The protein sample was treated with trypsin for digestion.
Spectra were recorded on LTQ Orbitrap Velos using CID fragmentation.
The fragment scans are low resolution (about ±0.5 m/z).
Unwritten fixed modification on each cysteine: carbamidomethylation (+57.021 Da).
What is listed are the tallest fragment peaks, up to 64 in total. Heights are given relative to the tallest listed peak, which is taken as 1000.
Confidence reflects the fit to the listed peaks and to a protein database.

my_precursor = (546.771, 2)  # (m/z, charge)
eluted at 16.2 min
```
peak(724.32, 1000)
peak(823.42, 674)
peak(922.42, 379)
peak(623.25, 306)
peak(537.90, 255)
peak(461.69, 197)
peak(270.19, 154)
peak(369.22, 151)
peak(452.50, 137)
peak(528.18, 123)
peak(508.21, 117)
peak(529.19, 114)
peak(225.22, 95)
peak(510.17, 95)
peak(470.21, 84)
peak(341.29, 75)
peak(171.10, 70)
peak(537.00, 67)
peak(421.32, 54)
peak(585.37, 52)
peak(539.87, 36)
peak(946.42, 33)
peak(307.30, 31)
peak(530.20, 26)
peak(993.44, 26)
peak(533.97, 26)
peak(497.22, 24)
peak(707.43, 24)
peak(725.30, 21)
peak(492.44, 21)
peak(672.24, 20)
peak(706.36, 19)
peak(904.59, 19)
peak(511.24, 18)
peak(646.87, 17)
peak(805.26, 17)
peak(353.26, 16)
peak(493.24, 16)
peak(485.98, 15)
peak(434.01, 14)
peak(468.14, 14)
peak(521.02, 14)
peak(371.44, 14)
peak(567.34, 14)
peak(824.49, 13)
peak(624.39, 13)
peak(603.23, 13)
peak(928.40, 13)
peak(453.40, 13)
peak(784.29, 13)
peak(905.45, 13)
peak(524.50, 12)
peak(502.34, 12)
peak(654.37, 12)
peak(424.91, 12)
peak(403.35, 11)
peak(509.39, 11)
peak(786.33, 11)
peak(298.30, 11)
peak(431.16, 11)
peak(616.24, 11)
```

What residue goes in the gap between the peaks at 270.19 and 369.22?
Observed 99.03, residue mass 99.07, matched to valine (V).

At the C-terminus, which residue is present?
K, lysine.

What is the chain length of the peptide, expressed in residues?
Number of residues: 10.

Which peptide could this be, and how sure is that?
VAVVTDSNCK (very high, 99%)

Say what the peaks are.
171.10 = b(2); 270.19 = b(3); 307.30 = y(2); 341.29 = a(4); 369.22 = b(4); 421.32 = y(3); 461.69 = y(8)^2; 470.21 = b(5); 497.22 = y(9)^2; 508.21 = y(4); 509.39 = y(4) M+1; 537.90 = precursor-18^2; 585.37 = b(6); 623.25 = y(5); 624.39 = y(5) M+1; 672.24 = b(7); 724.32 = y(6); 725.30 = y(6) M+1; 823.42 = y(7); 824.49 = y(7) M+1; 922.42 = y(8); 946.42 = b(9); 993.44 = y(9)

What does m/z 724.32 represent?
m/z 724.32: y(6), the last 6 residues (TDSNCK), charge 1+.